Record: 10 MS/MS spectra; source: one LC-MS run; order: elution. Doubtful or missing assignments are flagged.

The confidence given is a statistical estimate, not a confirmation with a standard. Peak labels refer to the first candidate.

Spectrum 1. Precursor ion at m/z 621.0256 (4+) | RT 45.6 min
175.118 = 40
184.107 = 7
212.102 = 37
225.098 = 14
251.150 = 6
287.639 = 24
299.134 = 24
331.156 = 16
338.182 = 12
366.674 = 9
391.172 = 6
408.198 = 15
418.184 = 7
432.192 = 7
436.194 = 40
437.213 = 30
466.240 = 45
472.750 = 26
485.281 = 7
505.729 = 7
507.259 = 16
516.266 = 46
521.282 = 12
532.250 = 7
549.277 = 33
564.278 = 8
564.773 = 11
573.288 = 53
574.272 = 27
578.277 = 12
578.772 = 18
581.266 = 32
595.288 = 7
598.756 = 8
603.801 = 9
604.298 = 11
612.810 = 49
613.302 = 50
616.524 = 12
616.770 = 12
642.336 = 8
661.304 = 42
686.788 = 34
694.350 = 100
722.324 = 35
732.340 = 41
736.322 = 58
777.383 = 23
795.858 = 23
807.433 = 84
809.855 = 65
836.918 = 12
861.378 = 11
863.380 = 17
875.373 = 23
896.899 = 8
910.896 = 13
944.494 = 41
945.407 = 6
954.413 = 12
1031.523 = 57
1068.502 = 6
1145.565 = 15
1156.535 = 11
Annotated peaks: b15^2 809.855, b14^2 736.322, y5 661.304, y6 732.340, y1 175.118, b13^2 686.788, y3 437.213, y4 574.272, y4^2 287.639, b16^2 875.373, y7 863.380, y5^2 331.156, b17^2 910.896, p-NH3^4 616.770, b18^2 954.413, p-H2O^4 616.524, y6^2 366.674, y7^2 432.192, y8^2 505.729, b18-H2O^2 945.407
Match: LRRE(-h2o)CP(ox)SDECGAGVFMASHFDR, 40%
Observed mass: 2480.073 Da

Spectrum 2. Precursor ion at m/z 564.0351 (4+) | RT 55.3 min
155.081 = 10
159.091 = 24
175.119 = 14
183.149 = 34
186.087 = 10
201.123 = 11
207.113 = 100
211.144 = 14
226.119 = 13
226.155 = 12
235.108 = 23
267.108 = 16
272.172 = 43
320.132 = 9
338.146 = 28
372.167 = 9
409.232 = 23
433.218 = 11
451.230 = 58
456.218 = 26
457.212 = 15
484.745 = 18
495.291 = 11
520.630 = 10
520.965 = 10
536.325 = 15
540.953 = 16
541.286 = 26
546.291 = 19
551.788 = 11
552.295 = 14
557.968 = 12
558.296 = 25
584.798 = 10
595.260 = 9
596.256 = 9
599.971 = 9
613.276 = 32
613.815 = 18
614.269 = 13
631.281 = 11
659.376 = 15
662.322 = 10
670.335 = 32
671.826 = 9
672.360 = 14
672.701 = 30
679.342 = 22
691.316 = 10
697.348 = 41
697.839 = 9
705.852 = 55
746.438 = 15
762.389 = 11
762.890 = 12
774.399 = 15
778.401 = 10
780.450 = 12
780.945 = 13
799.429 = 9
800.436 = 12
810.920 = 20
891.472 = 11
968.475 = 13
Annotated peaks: y6 697.348, b12-H2O^2 613.276, y6-H2O 679.342, b3-H2O 226.119, y4 495.291, b2-H2O 155.081
Match: ATAVMPDGQFKD(-h2o)ISLSDYKGK, 10% / AT(-h2o)AVMPDGQFKDISLSDYKGK, 10% / ATAVMPDGQFKDIS(-h2o)LSDYKGK, 10% / ATAVMPD(-h2o)GQFKDISLSDYKGK, 5%
The peaks do not settle the modification site.
Observed mass: 2252.111 Da

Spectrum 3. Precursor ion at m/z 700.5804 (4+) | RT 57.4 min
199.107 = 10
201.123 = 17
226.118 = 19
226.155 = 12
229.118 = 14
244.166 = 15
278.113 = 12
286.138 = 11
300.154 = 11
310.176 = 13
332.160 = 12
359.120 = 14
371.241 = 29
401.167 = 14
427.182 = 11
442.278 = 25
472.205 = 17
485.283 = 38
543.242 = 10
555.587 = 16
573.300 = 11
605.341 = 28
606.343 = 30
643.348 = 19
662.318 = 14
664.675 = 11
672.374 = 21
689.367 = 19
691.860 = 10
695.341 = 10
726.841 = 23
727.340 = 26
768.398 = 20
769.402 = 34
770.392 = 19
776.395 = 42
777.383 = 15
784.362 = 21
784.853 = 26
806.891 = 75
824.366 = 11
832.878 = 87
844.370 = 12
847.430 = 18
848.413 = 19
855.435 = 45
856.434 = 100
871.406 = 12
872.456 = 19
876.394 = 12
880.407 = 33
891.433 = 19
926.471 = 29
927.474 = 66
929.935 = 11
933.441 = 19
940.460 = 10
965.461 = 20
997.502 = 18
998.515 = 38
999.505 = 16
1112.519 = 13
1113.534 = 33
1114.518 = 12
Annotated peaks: y13^2 832.878, y11^2 M+1 727.340, y11^2 726.841, b6 672.374, p^3 933.441, y13^3 555.587, y10^2 662.318, y14^2 876.394, b3 332.160, y13-NH3^2 824.366, b5 573.300
Match: SPFLQVFNNSPDESSYYRHHFAR with an M+1 precursor, 70% / SPFLQVFNN(deam)SPDESSYYRHHFAR, 10% / SPFLQVFN(deam)NSPDESSYYRHHFAR, 10%
Deamidation and a 13C precursor both add about 1 Da.
Protein: Protein transport protein Sec23B (SEC23B, Q15437)
Position in protein: 589-611
Species: Homo sapiens
Observed mass: 2798.292 Da (M+1 peak)

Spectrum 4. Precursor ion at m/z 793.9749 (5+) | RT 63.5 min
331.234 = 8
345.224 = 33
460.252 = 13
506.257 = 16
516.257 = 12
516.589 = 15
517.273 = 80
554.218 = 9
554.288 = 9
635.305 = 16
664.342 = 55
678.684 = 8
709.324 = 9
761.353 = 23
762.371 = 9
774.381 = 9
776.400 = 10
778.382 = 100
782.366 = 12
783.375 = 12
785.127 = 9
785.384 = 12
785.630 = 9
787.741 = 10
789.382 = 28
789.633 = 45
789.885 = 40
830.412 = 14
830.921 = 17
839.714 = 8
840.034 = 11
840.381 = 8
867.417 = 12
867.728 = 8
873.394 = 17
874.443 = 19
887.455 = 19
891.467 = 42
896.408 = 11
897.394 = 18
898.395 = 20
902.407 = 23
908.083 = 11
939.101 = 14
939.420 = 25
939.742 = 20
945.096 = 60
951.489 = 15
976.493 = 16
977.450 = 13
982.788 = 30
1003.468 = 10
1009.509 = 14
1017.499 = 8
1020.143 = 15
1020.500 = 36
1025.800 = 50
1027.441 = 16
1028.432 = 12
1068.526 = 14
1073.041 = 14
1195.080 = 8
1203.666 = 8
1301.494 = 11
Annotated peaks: y7 778.382, y5 517.273, b25^3 945.096, y6 664.342, b27^3 1025.800, y8 891.467, y9 1020.500, y3 345.224, b26^3 982.788, y7-NH3 761.353, b24^3 902.407, y8-NH3 874.443, b23^3 873.394, y15-NH3^2 830.921, y15-H2O^2 830.412, y4 460.252, b12 1301.494, b5 554.218, b22^3 839.714
Match: SEEAHAEDSVMDHHFRKPANDITSQLEINFGDLGR, 90%
Modifications: none
Elemental formula: C168H257N51O59S
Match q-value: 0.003
Protein: SERPINE1 mRNA-binding protein 1 (SERBP1, Q8NC51)
Position in protein: 330-364
Species: Homo sapiens
Observed mass: 3964.838 Da
Order not shown by the fragments: S1-H5, A6-D12, H13-I22, L33-R35

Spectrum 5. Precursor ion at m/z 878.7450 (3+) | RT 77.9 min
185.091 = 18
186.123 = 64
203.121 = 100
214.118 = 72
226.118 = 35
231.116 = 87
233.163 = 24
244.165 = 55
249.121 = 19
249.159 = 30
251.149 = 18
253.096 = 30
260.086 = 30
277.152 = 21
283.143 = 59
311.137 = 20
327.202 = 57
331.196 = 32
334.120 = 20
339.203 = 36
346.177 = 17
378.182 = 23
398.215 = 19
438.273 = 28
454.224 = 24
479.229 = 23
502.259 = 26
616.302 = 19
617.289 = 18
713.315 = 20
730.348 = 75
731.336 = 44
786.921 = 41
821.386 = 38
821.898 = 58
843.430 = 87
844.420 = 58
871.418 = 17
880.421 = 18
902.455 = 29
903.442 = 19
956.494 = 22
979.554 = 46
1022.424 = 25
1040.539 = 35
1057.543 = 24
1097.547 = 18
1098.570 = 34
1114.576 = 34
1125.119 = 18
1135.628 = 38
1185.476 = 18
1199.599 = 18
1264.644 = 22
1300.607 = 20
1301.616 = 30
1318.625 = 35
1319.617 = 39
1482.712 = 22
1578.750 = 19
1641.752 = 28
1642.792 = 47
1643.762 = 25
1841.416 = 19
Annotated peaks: none
Match: unidentified
Observed mass: 2633.213 Da

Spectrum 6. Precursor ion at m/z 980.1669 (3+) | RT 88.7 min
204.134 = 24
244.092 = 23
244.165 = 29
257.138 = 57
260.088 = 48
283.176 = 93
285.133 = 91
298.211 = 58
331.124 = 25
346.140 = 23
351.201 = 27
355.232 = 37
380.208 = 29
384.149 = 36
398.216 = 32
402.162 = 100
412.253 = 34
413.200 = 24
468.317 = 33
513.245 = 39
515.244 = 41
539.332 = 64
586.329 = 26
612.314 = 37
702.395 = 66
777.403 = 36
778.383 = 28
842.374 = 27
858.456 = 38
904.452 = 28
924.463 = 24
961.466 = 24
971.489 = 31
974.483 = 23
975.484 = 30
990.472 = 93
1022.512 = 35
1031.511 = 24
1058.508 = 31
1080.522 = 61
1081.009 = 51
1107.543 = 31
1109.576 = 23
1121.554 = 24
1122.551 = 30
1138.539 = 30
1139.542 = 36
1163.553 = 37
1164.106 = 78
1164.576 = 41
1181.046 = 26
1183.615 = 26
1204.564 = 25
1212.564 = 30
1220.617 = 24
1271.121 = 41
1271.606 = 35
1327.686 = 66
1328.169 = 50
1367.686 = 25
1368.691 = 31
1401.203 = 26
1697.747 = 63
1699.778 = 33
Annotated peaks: b2 285.133, a2 257.138, b4 513.245, b5 612.314, b3 398.216, b3-H2O 380.208, y3 351.201, b25^2 1367.686, y2 204.134
Match: HFIDVGAGVIDEDYRGNVGVVLFNFGK with an M+1 precursor, 40% / HFIDVGAGVIDEDYRGN(deam)VGVVLFNFGK, 15%
Deamidation and a 13C precursor both add about 1 Da.
Observed mass: 2937.479 Da (M+1 peak)

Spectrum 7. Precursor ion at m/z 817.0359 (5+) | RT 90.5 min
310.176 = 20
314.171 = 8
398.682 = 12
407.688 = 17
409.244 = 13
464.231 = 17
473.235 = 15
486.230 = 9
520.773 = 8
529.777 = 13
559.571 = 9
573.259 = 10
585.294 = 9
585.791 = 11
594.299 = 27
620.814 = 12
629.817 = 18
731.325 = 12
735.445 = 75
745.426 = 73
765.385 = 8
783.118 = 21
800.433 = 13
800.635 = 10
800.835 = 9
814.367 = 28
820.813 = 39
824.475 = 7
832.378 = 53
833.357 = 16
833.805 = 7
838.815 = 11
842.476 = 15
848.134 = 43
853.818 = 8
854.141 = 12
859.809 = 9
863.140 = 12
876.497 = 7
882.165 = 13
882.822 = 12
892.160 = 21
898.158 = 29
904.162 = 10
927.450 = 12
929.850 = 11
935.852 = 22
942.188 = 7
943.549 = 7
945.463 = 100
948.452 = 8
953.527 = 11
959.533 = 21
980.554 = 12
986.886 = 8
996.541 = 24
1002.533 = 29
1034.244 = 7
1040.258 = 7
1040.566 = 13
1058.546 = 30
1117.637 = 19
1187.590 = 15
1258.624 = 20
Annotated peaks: b10 945.463, y12^2 735.445, y19^3 745.426, b9 832.378, y21^3 820.813, b11 1058.546, b9-H2O 814.367, b12^2 594.299, y20^3 783.118, b13 1258.624, y2 310.176, y19^2 1117.637, b13^2 629.817, b9-H2O^2 407.688, b10-H2O^2 464.231, b10^2 473.235, b12 1187.590, y3 409.244, b11^2 529.777, b8 731.325, b10-H2O 927.450, b13-H2O^2 620.814, b12-NH3^2 585.791, y23^3 904.162, b6 573.259, b5 486.230, b12-H2O^2 585.294, int LEA 314.171, b11-H2O^2 520.773
Match: KDGNASGTTLLEALDC(diox)ILPPTRPTDKPLRLPLQDVYK, 35%
Observed mass: 4080.143 Da

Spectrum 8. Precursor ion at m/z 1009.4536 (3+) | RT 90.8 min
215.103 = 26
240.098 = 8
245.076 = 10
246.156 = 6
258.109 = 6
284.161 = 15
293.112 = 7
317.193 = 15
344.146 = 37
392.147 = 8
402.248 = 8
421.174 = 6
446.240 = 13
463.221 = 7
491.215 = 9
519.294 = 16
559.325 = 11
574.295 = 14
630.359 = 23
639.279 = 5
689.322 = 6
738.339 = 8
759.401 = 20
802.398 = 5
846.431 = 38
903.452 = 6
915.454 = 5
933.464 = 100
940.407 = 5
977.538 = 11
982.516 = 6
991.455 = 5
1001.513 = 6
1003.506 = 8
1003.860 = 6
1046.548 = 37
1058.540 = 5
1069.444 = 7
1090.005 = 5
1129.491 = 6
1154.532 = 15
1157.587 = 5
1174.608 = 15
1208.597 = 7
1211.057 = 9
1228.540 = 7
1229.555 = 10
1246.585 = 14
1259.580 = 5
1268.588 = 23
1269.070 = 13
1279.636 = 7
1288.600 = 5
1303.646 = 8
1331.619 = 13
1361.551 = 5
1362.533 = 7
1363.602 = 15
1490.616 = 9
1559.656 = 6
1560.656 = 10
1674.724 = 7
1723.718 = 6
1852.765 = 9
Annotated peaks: y9 933.464, y8 846.431, y10 1046.548, b3 344.146, b2 215.103, y6 630.359, y7 759.401, y11 1174.608, y3 317.193, y4 446.240, y5 559.325, b14 M+1 1560.656, int DE 245.076, b4 491.215, y12 1303.646, int EQ-H2O 240.098, int DEF 392.147, b11 1228.540, int EY 293.112, a4 463.221, b14 1559.656, int EQ 258.109, y2 246.156, b10 1129.491, int YEQ 421.174, int PLCGHM 639.279, y11-NH3 1157.587, y9-H2O 915.454
Match: VDEFPLCGHMVSDEYEQLSSEALEAAR with an M+1 precursor, 85%
Modifications: none
Elemental formula: C129H197N33O47S2
Protein: Large ribosomal subunit protein uL16 (RPL10, P27635)
Position in protein: 43-69
Species: Homo sapiens
Observed mass: 3025.339 Da (M+1 peak)
Order not shown by the fragments: V1-D2, P5-M10, S12-E14, A26-R27

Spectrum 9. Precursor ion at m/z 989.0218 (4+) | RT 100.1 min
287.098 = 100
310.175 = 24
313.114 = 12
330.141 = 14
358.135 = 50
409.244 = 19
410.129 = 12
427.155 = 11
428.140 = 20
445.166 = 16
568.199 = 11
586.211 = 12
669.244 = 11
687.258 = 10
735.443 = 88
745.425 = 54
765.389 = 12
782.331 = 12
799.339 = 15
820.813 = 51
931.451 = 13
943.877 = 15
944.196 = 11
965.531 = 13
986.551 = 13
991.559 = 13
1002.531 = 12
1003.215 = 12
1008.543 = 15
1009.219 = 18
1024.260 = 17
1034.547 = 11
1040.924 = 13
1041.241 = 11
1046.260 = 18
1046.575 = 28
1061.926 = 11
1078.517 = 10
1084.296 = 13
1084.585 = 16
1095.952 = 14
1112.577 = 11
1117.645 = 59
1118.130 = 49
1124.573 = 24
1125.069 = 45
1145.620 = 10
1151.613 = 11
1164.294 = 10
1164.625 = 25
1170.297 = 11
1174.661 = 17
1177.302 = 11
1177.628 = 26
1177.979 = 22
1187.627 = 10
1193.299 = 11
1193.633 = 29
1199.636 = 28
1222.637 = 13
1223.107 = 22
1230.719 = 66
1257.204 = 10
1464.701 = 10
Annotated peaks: b3 287.098, y12^2 735.443, y21^2 1230.719, y19^3 745.425, y21^3 820.813, b4 358.135, y2 310.175, b5-NH3 428.140, y3 409.244, b5 445.166, y26^3 1008.543, a4 330.141, y25^3 965.531, b7-NH3 586.211, y31^3 1170.297, b5-H2O 427.155, b8-NH3 687.258
Match: DGNASGTTLLEALDC(diox)ILPPTRPTDKPLRLPLQDVYK, 35%
Observed mass: 3952.058 Da

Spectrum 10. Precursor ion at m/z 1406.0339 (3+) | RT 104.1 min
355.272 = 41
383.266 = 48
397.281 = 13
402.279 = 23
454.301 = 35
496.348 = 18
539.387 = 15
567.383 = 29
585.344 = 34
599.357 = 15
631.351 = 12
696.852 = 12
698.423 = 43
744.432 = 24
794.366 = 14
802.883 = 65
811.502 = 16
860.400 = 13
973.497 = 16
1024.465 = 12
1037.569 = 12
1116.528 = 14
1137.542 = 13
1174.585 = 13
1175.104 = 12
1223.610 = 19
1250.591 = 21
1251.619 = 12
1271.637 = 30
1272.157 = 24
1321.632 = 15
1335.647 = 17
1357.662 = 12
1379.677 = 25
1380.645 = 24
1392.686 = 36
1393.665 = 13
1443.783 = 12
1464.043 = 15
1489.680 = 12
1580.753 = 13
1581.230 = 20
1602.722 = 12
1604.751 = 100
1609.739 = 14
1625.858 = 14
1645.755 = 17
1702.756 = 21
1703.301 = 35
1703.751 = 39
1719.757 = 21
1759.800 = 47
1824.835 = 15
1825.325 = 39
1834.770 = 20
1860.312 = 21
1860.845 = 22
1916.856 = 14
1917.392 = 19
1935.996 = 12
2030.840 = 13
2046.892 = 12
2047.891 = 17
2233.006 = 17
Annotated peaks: none
Match: unknown
Observed mass: 4215.080 Da

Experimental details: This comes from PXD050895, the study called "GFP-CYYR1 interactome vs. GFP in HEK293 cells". The specimen is from Homo sapiens. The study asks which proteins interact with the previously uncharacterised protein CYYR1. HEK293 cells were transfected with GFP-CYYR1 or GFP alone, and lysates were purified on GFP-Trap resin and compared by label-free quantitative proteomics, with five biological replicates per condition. The sample: strain: HEK293; material: cell lysate; extract: GFP-Trap affinity pull-down. Protease for the digest: trypsin. Spectra were recorded on Q Exactive HF-X using HCD fragmentation.